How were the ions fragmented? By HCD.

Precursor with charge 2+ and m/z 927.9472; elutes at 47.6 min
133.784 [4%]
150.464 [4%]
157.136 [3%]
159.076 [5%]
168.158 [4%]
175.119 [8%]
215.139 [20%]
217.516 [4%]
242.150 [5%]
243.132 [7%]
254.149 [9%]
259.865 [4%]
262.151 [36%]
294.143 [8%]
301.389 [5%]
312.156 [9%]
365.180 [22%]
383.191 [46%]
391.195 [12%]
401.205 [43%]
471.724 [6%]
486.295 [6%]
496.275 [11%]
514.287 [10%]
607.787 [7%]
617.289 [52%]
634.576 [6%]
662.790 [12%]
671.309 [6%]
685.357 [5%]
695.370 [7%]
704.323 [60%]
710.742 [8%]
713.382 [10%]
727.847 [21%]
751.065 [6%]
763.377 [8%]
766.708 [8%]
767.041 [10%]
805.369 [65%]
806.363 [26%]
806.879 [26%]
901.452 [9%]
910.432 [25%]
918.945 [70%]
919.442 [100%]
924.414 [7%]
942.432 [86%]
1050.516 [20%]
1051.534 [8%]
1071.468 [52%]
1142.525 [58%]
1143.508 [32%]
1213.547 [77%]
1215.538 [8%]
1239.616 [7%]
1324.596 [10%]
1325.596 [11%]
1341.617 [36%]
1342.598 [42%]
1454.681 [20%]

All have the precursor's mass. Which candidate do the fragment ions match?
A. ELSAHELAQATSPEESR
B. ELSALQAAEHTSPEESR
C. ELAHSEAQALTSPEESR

ELSALQAAEHTSPEESR, labeled B. A count of matched b and y ions gives 13 for A, 22 for B and 9 for C.

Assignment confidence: near certain, 99%
Ions assigned: 175.119 y1+, 262.151 y2+, 391.195 y3+, 617.289 y5+, 704.323 y6+, 805.369 y7+, 942.432 y8+, 471.724 y8++, 1071.468 y9+, 1142.525 y10+, 1213.547 y11+, 1341.617 y12+, 671.309 y12++, 1454.681 y13+, 727.847 y13++, 763.377 y14++, 806.879 y15++, 243.132 b2+, 401.205 b4+, 514.287 b5+, 713.382 b7+, 1050.516 b10+, 924.414 y8-H2O+, 1324.596 y12-NH3+, 662.790 y12-NH3++, 312.156 b3-H2O+, 383.191 b4-H2O+, 496.275 b5-H2O+, 695.370 b7-H2O+, 215.139 a2+, 486.295 a5+, 918.945 prec-H2O++, 919.442 prec-NH3++, 159.076 SA internal, 242.150 LQ internal, 1325.596 y12-NH3+ iso1